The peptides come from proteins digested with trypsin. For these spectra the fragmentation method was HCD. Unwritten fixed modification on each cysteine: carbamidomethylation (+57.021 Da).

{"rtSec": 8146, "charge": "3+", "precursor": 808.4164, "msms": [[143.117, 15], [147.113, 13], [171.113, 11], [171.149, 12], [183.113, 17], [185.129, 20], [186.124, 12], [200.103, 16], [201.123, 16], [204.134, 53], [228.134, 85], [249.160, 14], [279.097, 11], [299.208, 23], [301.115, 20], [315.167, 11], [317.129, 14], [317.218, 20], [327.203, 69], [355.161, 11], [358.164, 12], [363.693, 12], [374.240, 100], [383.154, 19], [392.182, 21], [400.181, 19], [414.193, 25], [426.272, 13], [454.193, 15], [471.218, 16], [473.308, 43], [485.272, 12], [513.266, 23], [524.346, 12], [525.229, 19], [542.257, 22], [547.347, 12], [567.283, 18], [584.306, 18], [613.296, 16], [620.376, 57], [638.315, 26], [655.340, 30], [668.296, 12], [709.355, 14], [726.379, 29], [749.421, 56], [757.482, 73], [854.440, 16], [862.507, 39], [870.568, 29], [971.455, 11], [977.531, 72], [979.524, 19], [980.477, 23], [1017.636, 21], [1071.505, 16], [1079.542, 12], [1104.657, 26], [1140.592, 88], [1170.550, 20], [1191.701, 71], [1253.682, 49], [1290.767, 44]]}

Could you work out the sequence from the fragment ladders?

The neutral mass is 2422.227 Da for the 3+ precursor at m/z 808.4164.

y-ion series, C-terminus onward, starting at 19.018 (water plus a proton):
y1 147.113: +128.095 = K
y2 204.134: +57.021 = G
y3 317.218: +113.084 = L/I
y4 374.240: +57.022 = G
y5 473.308: +99.068 = V
y6 620.376: +147.068 = F
y7 749.421: +129.045 = E
y8 862.507: +113.086 = L/I
y9 977.531: +115.024 = D
y10 1140.592: +163.061 = Y
y11 1253.682: +113.090 = L/I
Subtract the last y ion from the whole peptide (MH+): 1169.55 = residues not identified by this step

b series read N-terminus first; origin at a proton (1.007):
b2 185.129: +184.122 = a mass that would fit A + L/I
b4 414.193: +229.064 = a mass that would fit D + N
b5 513.266: +99.073 = V
b6 584.306: +71.040 = A
b7 655.340: +71.034 = A
b8 726.379: +71.039 = A
b9 854.440: +128.061 = Q
b? 1170.550: +316.110 = residues not identified by this step

Together the steps give {184.122}{229.064}VAAAQ{316.110}LYDLEFVGLGK, with each open stretch written as its mass. Leu and Ile weigh the same, so both are written L.

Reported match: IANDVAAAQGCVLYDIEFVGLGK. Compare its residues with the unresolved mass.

The gap of 184.122 is IA, calculated 184.121.
The gap of 229.064 is ND, calculated 229.070.
The gap of 316.110 is GC(cam)V, calculated 316.121.
Whole peptide: calculated 2422.220 Da, measured 2422.227.

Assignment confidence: near certain
Peak assignments:
374.240	y4
1140.592	y10
228.134	internal GLG
977.531	y9
327.203	internal VGLG
620.376	y6
749.421	y7
204.134	y2
1253.682	y11
473.308	y5
862.507	y8
655.340	b7
726.379	b8
638.315	b7-NH3
414.193	b4
299.208	y3-H2O
513.266	b5
392.182	internal LYD
301.115	internal AND
317.218	y3
1170.550	b12
185.129	b2
400.181	internal ANDV
584.306	b6
567.283	b6-NH3
200.103	internal AQ
854.440	b9
143.117	internal VA-CO
709.355	b8-NH3
317.129	internal GCV
147.113	y1
358.164	internal DIE
186.124	y2-H2O
485.272	a5
171.113	internal VA
279.097	internal YD